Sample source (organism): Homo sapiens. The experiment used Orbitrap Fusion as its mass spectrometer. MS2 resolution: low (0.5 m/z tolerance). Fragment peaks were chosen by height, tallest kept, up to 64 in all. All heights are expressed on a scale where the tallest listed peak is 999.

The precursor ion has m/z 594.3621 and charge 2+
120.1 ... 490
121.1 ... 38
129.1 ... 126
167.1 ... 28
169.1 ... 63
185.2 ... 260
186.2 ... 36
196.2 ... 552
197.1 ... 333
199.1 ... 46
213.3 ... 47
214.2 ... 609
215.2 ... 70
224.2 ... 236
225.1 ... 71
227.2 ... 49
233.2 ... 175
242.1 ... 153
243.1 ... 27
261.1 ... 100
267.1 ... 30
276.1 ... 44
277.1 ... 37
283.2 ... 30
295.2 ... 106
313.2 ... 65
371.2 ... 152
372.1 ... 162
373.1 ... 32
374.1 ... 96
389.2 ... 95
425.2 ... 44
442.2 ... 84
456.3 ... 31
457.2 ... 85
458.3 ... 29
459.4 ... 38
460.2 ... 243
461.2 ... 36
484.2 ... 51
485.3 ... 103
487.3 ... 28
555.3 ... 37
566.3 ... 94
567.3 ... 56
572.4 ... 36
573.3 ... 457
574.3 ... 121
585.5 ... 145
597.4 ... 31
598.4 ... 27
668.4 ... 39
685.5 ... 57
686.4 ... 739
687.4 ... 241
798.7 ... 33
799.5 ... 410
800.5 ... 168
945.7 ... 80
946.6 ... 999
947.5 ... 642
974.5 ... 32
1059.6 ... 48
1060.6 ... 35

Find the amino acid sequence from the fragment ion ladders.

The precursor's neutral mass is 1186.710 Da, given m/z 594.3621 and charge 2+.

y series, C-terminal end first, starting from the mass of water plus a proton (19.018):
y? 185.2: +166.2 = an open gap
y? 313.2: +128.0 = K/Q
y? 460.2: +147.0 = F
y? 573.3: +113.1 = L/I
y? 686.4: +113.1 = L/I
y? 799.5: +113.1 = L/I
y? 946.6: +147.1 = F
y? 1059.6: +113.0 = L/I
Spacing between the final y ion and MH+: 128.1 = K/Q

b series, N-terminal residue first, counted from a proton (1.007):
b2 242.1: +241.1 = a gap that could be K/Q + L/I
b3 389.2: +147.1 = F

Combined: (K/Q)LFLLLF(K/Q){166.2}. These steps give only the mass of each gap. I and L are not distinguished.

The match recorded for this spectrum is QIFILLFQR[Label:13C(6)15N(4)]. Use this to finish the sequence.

R[Label:13C(6)15N(4)] weighs 166.109, for the gap of 166.2.
Peptide mass: 1186.710 Da (calculated).

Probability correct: 0.99
Annotated peaks:
m/z 120.1: immonium F
m/z 167.1: y1-H2O
m/z 185.2: y1
m/z 214.2: a2
m/z 224.2: b2-H2O
m/z 242.1: b2
m/z 295.2: y2-H2O
m/z 313.2: y2
m/z 371.2: b3-H2O
m/z 372.1: b3-NH3
m/z 373.1: b3-NH3 isotope
m/z 389.2: b3
m/z 442.2: y3-H2O
m/z 460.2: y3
m/z 461.2: y3 isotope
m/z 484.2: b4-H2O
m/z 485.3: b4-NH3
m/z 555.3: y4-H2O
m/z 573.3: y4
m/z 574.3: y4 isotope
m/z 585.5: precursor-H2O²⁺
m/z 597.4: b5-H2O
m/z 668.4: y5-H2O
m/z 686.4: y5
m/z 687.4: y5 isotope
m/z 799.5: y6
m/z 800.5: y6 isotope
m/z 946.6: y7
m/z 947.5: y7 isotope
m/z 1059.6: y8
m/z 1060.6: y8 isotope